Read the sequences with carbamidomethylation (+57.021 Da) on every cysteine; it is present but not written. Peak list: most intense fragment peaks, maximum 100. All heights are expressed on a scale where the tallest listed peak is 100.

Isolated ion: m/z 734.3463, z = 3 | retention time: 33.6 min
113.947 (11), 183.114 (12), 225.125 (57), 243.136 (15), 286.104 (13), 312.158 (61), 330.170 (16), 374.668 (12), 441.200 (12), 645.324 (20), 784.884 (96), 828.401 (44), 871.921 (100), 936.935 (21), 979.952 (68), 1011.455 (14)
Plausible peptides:
#1 (ac)-SISESSPAATSLPNGDCGRPR - 90%
PTMs: acetylation on the N-terminus
Elemental formula: C88H145N29O35S
Calculated monoisotopic mass: 2200.0179 Da
Intensity explained: 88%
Bonds covered: 6 of 20
Protein match: Adenylosuccinate synthetase isozyme 2 (Adss2, P46664)
Neutral mass: 2200.017 Da
Peaks accounted for:
- b2-H2O, 225.125
- b2, 243.136
- b3-H2O, 312.158
- b3, 330.170
- b4-H2O, 441.200
- y5, 645.324
- y15++, 784.884
- y16++, 828.401
- y17++, 871.921
- y19++, 979.952
- y9-NH3, 1011.455

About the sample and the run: Species sampled: Mus musculus. Experimental condition: strain: mouse embryonic fibroblasts, K-Ras G12V; material: cells; extract: Hsc70 co-immunoprecipitation. enzyme=trypsin. Recorded on Q Exactive.